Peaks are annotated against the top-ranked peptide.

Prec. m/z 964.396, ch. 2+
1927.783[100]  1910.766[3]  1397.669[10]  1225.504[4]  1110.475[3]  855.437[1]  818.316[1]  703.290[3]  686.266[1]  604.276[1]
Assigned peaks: 703.29: y6, 818.32: y7, 1110.48: b10, 1225.50: b11, 686.27: y6-NH3, 1927.78: precursor
Rank 1: DPSDDTKGFFDPNTEEN (low)
Observed mass: 1926.777 Da

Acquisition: The sample originates from Homo sapiens. Experimental condition: run type: fraction series; strain: SK-N-MC expressing HLA-A*02:01; material: cells; health: Ewing sarcoma; treatment: untreated; extract: HLA class I peptides (bb7.2 immunoprecipitation); fraction: 7. Was there a digestion step? No, the peptides were measured without protease treatment. The instrument in this experiment was Orbitrap Fusion.